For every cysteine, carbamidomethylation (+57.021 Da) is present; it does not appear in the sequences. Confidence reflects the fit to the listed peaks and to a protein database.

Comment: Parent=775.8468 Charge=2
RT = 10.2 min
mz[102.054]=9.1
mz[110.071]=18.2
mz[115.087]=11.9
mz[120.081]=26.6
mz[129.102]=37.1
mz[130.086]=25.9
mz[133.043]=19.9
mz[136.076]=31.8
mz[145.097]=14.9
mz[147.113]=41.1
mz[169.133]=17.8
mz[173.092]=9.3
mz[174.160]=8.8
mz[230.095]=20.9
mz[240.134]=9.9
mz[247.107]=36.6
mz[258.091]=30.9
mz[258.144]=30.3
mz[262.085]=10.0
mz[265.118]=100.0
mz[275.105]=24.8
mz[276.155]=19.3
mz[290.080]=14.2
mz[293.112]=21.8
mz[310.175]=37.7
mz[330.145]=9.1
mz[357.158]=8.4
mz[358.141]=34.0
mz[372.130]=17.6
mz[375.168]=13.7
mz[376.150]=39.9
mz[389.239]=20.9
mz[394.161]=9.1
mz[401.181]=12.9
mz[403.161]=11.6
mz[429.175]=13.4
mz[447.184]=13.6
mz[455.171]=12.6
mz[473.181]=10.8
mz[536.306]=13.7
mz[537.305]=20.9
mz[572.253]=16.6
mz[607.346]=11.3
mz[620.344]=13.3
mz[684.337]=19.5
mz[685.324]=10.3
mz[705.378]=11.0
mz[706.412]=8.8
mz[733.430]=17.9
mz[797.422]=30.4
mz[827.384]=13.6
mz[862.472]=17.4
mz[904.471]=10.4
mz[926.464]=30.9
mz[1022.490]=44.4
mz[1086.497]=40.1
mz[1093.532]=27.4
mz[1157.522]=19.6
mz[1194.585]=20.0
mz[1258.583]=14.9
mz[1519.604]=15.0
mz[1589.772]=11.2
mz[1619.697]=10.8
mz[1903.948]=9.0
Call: EYTACELM[Oxidation]NIYK (0.99)
Elemental formula: C67H103N15O23S2; Calculated monoisotopic mass: 1549.6793 Da; Error: -0.1 ppm; Matched intensity: 59%; Bonds covered: 9 of 11; Measured neutral mass: 1549.679 Da
Interpreted peaks:
a1 102.054
y1-H2O 129.102
y1-NH3 130.086
Imm-C(cam) 133.043
Imm-Y 136.076
TA-CO internal 145.097
y1 147.113
TA internal 173.092
M[Oxidation]N internal 262.085
a2 265.118
b2-H2O 275.105
CE internal 290.080
b2 293.112
y2 310.175
LM[Oxidation]N internal 375.168
b3-H2O 376.150
b3 394.161
CEL internal 403.161
b4-H2O 447.184
y4 537.305
y5 684.337
y6 797.422
y7-CH4SO 862.472
y7 926.464
y8-CH4SO 1022.490
y8 1086.497
y9-CH4SO 1093.532
y9 1157.522
y10-CH4SO 1194.585
y10 1258.583

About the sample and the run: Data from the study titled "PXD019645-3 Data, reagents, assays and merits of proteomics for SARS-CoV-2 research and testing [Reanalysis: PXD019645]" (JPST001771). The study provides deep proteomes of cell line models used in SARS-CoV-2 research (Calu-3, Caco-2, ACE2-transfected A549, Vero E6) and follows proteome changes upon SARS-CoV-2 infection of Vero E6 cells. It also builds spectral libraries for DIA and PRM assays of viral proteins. The sample was digested using trypsin. The peptides were measured on Orbitrap Fusion Lumos.